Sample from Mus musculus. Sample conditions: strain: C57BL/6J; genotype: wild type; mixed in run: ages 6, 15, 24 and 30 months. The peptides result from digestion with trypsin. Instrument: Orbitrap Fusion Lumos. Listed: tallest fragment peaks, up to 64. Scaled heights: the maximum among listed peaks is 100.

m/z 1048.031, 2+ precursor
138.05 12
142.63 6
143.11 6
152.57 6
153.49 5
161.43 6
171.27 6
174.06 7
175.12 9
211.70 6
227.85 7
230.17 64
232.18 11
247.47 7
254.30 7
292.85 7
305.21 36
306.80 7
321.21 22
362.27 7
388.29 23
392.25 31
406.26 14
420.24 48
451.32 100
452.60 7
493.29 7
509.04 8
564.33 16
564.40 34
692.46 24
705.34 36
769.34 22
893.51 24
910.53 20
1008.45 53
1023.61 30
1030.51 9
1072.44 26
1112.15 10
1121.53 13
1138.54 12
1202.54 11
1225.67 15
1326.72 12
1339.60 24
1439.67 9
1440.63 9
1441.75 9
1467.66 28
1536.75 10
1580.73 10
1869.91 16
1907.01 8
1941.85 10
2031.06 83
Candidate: [+304.2071]-DM[+15.9949]SDTSDLW[+31.9898]QIK[+304.2071]
Assignment confidence: highly likely
Monoisotopic mass: 2094.0436 Da
Backbone bonds with an ion: 9 of 11
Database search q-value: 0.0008
Protein's organism: Mus musculus
Order not shown by the fragments: M2-S3, S6-D7
Peaks accounted for:
305.21  tag ion
392.25  a1
420.24  b1
451.32  y1
564.40  y2
692.46  y3
705.34  b4-64
769.34  b4
893.51  y4-17
910.53  y4
1008.45  b7-64
1023.61  y5
1072.44  b7
1121.53  b8-64
1225.67  y7
1326.72  y8
1339.60  b9-64
1441.75  y9
1467.66  b10-64
1580.73  b11-64